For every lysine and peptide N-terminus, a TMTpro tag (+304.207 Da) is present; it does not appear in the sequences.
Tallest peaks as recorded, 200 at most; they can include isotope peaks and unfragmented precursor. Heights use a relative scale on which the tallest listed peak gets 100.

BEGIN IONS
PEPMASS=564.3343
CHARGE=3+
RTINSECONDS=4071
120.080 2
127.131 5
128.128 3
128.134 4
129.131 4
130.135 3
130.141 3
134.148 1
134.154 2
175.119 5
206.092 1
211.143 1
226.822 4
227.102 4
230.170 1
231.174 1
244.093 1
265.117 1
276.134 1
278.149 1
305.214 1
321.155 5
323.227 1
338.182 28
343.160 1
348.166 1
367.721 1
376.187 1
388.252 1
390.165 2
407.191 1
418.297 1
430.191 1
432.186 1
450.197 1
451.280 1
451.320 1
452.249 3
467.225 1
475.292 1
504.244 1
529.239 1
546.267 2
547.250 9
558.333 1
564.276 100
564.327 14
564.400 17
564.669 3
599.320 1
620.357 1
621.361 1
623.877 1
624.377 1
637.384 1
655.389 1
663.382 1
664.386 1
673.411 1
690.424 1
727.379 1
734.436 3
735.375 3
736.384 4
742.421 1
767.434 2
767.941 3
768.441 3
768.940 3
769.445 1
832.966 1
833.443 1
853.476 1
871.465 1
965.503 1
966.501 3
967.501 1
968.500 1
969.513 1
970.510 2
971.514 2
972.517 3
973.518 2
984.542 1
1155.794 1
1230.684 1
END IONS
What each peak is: 175.119 [y1 +R], 558.333 [y5], 655.389 [y6 +P], 742.421 [y7 +S], 871.465 [y8 +E], 984.542 [y9 +L], 1230.684 [y11 +FV], 475.292 [b5²⁺], 623.877 [b8²⁺ +SPL], 673.411 [b9²⁺ +V], 690.424 [b3-NH3], 120.080 [imm. F], 305.214 [intact tag], 127.131 [tag reporter], 128.128 [tag reporter], 128.134 [tag reporter], 129.131 [tag reporter], 130.135 [tag reporter], 130.141 [tag reporter], 134.148 [tag reporter], 134.154 [tag reporter], 624.377 [b8²⁺+i]
Rank 1: RFVLESPLVNGR (probable, 90%)
Chemical formula: C70[13C]7H128N20[15N]2O20; Explained intensity: 14%; Bond coverage: 9 of 11; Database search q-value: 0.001; Order taken from the database: F2-V3, N10-G11

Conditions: Digestion enzyme: trypsin. Tandem mass spectra were obtained on Orbitrap Fusion Lumos.